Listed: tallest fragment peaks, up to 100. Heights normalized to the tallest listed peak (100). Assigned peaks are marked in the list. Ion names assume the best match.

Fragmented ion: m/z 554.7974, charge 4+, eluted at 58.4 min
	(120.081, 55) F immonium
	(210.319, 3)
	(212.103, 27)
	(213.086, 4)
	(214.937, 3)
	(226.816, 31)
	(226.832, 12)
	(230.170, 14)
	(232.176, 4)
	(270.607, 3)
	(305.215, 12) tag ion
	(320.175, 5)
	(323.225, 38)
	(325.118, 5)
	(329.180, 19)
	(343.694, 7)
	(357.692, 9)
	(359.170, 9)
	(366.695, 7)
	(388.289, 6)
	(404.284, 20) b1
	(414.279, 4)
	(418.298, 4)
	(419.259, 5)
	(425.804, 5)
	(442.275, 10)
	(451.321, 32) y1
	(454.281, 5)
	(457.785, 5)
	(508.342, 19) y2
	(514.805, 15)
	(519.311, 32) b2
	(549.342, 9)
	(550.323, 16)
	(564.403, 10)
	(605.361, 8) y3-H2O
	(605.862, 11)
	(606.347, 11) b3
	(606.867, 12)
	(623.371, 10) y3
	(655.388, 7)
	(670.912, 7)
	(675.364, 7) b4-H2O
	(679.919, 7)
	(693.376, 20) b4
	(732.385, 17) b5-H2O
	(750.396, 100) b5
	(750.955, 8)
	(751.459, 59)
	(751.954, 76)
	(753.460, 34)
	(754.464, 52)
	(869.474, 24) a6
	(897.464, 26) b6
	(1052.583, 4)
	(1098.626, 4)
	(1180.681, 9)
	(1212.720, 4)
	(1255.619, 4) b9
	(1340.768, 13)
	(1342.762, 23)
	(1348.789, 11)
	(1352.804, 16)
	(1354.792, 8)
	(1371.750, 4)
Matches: {"[TMTpro]-VDSSGFQTEPVAADGK[TMTpro]": "99%"}
Precursor error: -0.6 ppm
Intensity explained: 37%
Bonds covered: 10 of 15
Measured neutral mass: 2215.160 Da
Stretches of unproven order: Q7-E9, P10-A13

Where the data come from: Proteins were proteolysed with trypsin. Mass spectrometer used: Orbitrap Fusion Lumos.